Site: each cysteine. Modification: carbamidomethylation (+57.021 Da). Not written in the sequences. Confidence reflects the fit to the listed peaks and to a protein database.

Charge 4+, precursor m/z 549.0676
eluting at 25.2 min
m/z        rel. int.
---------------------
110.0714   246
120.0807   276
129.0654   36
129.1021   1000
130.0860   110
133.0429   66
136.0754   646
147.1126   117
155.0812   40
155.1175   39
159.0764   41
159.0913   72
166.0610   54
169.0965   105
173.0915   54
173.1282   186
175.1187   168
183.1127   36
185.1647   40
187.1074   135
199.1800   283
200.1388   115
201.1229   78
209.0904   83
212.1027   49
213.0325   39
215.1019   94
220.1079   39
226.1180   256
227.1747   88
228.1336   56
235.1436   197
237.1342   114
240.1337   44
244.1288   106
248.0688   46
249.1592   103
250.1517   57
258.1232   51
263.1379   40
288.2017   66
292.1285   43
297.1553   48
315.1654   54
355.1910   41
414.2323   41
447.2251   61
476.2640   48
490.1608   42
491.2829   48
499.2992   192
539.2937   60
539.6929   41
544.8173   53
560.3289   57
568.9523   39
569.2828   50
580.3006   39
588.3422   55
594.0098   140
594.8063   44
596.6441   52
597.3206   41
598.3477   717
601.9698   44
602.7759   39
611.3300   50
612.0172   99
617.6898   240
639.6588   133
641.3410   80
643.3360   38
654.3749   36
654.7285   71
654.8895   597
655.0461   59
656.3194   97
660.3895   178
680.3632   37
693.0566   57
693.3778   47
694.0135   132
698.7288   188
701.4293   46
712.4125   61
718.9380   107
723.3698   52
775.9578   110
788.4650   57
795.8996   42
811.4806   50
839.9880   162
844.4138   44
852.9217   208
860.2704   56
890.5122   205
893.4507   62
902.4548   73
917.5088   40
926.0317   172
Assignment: VDKATGANKIVLRDNVPNLR
Confidence in the match: very high, 99%
Mods: none
Theoretical neutral mass: 2192.2389 Da
Error: +1.1 ppm
Intensity explained: 34%
Source protein: Low-density lipoprotein receptor-related protein 2 (LRP2, P98164)
Residues: 1986-2005
Precursor neutral mass: 2192.241 Da
Order not fixed by the main ion series: V11-D14, N15-V16, P17-N18
Fragment annotation:
- 175.1187: y1
- 187.1074: a2
- 215.1019: b2
- 250.1517: y4 2+
- 288.2017: y2
- 315.1654: internal DKA
- 414.2323: b4
- 499.2992: y4
- 560.3289: y15 3+
- 594.0098: y16 3+
- 598.3477: y10 2+
- 617.6898: y17 3+
- 643.3360: b7
- 654.8895: y11 2+
- 660.3895: y18 3+
- 698.7288: y19 3+
- 712.4125: y6
- 718.9380: y12 2+
- 775.9578: y13 2+
- 811.4806: y14 2+
- 839.9880: y15 2+
- 890.5122: y16 2+
- 917.5088: y17-NH3 2+
- 926.0317: y17 2+

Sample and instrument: The sample comes from Homo sapiens. Recorded for this sample: material: urine; clinical group: healthy; extract: protein fraction (ultrafiltration retentate, digested); fraction: fraction 7-9; method: LC-MS/MS, Q Exactive. Fragmentation method: HCD.